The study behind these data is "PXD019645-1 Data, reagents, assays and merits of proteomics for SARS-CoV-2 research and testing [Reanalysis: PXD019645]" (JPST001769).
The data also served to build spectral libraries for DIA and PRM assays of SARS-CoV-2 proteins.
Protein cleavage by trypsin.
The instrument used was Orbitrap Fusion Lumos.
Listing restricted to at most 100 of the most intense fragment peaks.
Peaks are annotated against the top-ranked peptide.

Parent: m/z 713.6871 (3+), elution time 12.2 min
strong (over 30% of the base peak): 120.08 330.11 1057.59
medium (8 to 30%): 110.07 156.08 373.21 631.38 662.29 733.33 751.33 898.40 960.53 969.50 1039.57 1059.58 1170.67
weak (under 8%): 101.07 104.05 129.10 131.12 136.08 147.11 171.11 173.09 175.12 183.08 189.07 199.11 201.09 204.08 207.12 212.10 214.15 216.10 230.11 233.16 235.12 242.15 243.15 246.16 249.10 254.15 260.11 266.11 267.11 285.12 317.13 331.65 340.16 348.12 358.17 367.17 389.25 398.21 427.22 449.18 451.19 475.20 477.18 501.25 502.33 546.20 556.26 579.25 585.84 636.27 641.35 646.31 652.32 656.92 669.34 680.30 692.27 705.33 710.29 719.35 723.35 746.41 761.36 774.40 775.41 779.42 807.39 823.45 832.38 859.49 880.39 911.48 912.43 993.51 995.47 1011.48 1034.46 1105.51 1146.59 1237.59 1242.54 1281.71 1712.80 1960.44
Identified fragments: 147.11 y1 | 389.25 y3 | 502.33 y4 | 631.38 y5 | 746.41 y6 | 859.49 y7 | 960.53 y8 | 1057.59 y9 | 1170.67 y10 | 585.84 y10^2+ | 779.42 y14^2+ | 201.09 b2 | 348.12 b3 | 710.29 b7 | 129.10 y1-18 | 1039.57 y9-18 | 1281.71 y11-17 | 641.35 y11-17^2+ | 183.08 b2-18 | 330.11 b3-18 | 477.18 b4-18 | 692.27 b7-18 | 173.09 a2 | 171.11 int PT-28 | 189.07 int GM | 199.11 int PT | 214.15 int QL-28 | 216.10 int SAG | 242.15 int QL | 243.15 int NK | 260.11 int MQ | 317.13 int GMQ | 427.22 int PTLD | 556.26 int PTLDE | 101.07 imm Q | 104.05 imm M | 120.08 imm F
Sequences that fit:
1. EAM[Oxidation]FSAGMQLPTLDEINKK (0.99)
PTMs: oxidation on M3
Precursor mass error: +0.3 ppm
Cleavages seen: 13 of 18